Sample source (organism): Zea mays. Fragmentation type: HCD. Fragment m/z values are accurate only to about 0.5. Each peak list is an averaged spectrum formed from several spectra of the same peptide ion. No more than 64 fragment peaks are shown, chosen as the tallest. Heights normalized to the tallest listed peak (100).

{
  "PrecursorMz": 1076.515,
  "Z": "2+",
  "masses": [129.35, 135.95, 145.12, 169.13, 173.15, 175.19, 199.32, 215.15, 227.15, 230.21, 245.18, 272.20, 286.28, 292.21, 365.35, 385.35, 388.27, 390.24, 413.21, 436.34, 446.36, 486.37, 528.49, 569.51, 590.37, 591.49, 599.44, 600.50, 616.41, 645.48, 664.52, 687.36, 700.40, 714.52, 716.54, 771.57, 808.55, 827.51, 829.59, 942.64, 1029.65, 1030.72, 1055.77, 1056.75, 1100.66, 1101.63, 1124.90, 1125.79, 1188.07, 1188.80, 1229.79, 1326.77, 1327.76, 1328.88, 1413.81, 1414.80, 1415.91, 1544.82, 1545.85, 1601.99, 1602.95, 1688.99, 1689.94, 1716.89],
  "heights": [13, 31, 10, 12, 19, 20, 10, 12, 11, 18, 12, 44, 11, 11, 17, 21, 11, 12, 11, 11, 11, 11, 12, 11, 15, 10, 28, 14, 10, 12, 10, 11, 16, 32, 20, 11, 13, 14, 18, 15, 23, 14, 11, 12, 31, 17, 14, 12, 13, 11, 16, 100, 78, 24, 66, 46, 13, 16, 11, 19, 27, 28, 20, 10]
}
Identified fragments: {"175.19": "y1", "272.20": "y2", "385.35": "y3", "486.37": "y4", "599.44": "y5", "714.52": "y6", "829.59": "y7", "942.64": "y8", "1029.65": "y9", "1100.66": "y10", "1229.79": "y11", "1326.77": "y12", "1413.81": "y13", "1544.82": "y14", "1601.99": "y15", "1688.99": "y16", "173.15": "b2", "230.21": "b3", "446.36": "b5-H2O", "590.37": "b7-H2O", "808.55": "b9-H2O", "145.12": "a2", "365.35": "a4", "436.34": "a5", "600.50": "y5 iso1", "1030.72": "y9 iso1", "1101.63": "y10 iso1", "1327.76": "y12 iso1", "1414.80": "y13 iso1", "1545.85": "y14 iso1", "1689.94": "y16 iso1"}
Candidate: TAGYASGMSPEASLDDLTLPR
Match probability: 0.99
Also possible: nothing close
Modifications: none
Formula: C91H146N24O34S
Intensity explained: 64%
Residues the ladder does not order: T1-A2, Y4-A5